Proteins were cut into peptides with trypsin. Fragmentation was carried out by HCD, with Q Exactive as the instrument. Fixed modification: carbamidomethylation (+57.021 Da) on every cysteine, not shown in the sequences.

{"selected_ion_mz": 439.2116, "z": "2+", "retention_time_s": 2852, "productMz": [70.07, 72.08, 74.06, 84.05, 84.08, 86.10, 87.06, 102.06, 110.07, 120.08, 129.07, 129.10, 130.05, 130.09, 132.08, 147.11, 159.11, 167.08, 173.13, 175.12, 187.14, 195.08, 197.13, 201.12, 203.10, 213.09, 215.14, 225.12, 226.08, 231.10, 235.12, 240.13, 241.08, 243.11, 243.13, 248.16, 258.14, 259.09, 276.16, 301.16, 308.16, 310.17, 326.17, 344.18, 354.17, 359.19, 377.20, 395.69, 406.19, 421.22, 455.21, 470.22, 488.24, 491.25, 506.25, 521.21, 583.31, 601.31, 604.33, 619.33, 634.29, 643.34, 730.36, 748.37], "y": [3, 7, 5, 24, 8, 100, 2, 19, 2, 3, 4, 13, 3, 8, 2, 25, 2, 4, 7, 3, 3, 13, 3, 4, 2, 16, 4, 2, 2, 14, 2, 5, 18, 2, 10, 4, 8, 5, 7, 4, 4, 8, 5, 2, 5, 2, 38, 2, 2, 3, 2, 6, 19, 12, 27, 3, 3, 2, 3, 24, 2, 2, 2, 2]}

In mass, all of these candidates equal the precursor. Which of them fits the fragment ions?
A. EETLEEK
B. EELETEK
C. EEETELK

Option: B; peptide: EELETEK.

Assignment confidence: near certain, 99%
Peaks accounted for: immonium T 74.06; immonium E-H2O 84.05; immonium K-NH3 84.08; immonium L/I 86.10; a1 102.06; y1-H2O 129.10; y1-NH3 130.09; y1 147.11; EL-CO internal 215.14; EL-H2O internal 225.12; a2 231.10; b2-H2O 241.08; EL internal 243.13; y2-H2O 258.14; b2 259.09; y2 276.16; y5-H2O++ 301.16; y5++ 310.17; a3 344.18; b3-H2O 354.17; y3-H2O 359.19; y3 377.20; y4-H2O 488.24; y4 506.25; y5-H2O 601.31; y5 619.33; y6-H2O 730.36; y6 748.37